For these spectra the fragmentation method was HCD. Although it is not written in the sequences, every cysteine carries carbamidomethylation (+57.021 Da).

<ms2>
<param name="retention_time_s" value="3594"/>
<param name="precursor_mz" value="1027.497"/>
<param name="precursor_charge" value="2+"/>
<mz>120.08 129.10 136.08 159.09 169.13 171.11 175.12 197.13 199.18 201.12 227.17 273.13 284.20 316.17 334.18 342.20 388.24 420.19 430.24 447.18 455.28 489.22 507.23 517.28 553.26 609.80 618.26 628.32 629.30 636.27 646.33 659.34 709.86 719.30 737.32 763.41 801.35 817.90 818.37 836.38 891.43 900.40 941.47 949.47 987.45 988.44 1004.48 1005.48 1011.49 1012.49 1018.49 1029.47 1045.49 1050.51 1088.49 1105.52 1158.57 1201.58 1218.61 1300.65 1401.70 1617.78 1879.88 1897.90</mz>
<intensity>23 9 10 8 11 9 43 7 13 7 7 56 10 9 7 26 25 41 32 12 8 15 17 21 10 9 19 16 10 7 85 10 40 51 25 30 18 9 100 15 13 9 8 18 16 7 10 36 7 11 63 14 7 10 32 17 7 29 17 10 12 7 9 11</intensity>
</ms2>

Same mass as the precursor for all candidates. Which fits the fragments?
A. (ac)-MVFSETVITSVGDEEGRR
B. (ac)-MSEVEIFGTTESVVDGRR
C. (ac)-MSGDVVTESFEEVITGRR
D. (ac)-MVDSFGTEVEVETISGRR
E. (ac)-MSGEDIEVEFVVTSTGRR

Option A. b and y ions with a match: 23 for A, 3 for B, 3 for C, 5 for D and 3 for E.

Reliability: 99%
Interpreted peaks: 818.37 is y7; 646.33 is y5; 1018.49 is precursor-H2O²⁺; 273.13 is b2; 719.30 is b6-H2O; 175.12 is y1; 420.19 is b3; 709.86 is y13²⁺; 1088.49 is y10-NH3; 1201.58 is y11-NH3; 388.24 is y3; 737.32 is b6; 120.08 is Imm-F; 517.28 is y4; 618.26 is b5-H2O; 801.35 is y7-NH3; 949.47 is b8; 1218.61 is y11; 1105.52 is y10; 507.23 is b4; 987.45 is y9-NH3; 628.32 is y5-H2O; 836.38 is b7; 489.22 is b4-H2O; 891.43 is y16²⁺; 1401.70 is y13-NH3; 659.34 is y12²⁺; 1300.65 is y12-NH3; 1050.51 is b9; 629.30 is y5-NH3; 1004.48 is y9; 553.26 is y10²⁺; 817.90 is y15²⁺; 316.17 is internal-VFS-H2O; 900.40 is y8-NH3; 1879.88 is b17; 609.80 is y11²⁺; 201.12 is internal-TV; 1617.78 is y15-NH3; 334.18 is internal-VFS; 636.27 is b5